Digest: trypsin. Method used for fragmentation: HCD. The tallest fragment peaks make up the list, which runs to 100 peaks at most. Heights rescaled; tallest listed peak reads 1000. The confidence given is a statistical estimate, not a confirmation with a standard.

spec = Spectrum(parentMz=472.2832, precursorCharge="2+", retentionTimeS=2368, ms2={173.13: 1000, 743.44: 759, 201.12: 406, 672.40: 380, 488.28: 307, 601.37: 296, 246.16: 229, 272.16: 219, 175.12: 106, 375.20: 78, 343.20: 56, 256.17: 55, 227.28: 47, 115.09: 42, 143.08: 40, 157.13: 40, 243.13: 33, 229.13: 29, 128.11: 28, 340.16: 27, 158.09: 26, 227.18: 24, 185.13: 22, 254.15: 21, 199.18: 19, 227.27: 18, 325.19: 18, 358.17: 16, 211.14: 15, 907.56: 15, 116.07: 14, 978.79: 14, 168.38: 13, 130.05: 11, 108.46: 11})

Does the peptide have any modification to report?
No, nothing to report.

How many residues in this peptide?
9 residues in total.

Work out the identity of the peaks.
{"175.12": "y1", "246.16": "y2", "375.20": "y3", "488.28": "y4", "601.37": "y5", "672.40": "y6", "743.44": "y7", "201.12": "b2", "272.16": "b3", "343.20": "b4", "158.09": "y1-NH3", "229.13": "y2-NH3", "358.17": "y3-NH3", "254.15": "b3-H2O", "325.19": "b4-H2O", "173.13": "a2", "115.09": "internal AA-CO", "143.08": "internal AA", "157.13": "internal LA-CO", "185.13": "internal LA", "199.18": "internal IL-CO", "227.18": "internal IL", "243.13": "internal LE", "256.17": "internal LAA"}

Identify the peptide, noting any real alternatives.
SLAAILEAR (confident, 99%)

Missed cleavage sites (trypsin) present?
There are none.

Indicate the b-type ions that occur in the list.
b2, b3 and b4.

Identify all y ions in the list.
y1, y2, y3, y4, y5, y6 and y7.

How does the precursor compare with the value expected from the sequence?
The mass error is +2.1 ppm, as the calculated m/z is 472.2822.